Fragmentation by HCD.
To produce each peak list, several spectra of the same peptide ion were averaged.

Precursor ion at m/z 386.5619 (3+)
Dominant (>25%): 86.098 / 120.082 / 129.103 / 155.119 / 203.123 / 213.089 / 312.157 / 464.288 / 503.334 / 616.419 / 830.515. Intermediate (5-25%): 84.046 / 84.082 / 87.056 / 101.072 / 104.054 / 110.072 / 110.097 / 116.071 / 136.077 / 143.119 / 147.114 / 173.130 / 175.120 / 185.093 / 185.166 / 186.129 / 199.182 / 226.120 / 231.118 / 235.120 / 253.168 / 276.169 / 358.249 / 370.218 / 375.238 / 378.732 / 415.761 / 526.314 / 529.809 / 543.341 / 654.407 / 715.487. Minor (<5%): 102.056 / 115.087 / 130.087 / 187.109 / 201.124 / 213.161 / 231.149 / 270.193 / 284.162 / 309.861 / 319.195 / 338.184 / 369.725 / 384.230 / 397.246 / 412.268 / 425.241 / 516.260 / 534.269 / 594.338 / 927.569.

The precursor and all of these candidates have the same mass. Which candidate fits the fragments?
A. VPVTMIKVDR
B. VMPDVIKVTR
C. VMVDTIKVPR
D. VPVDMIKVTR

B, which is VMPDVIKVTR.

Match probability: 99%
Peak labels: 175.120 y1, 276.169 y2, 375.238 y3, 503.334 y4, 616.419 y5, 715.487 y6, 358.249 y6(2+), 830.515 y7, 415.761 y7(2+), 927.569 y8, 464.288 y8(2+), 309.861 y8(3+), 529.809 y9(2+), 231.118 b2, 203.123 a2, 173.130 internal VT-CO, 185.093 internal PD-CO, 185.166 internal VI-CO, 201.124 internal VT, 213.089 internal PD, 213.161 internal VI, 312.157 internal PDV, 425.241 internal PDVI, 84.082 Imm-K-NH3, 86.098 Imm-L/I, 104.054 Imm-M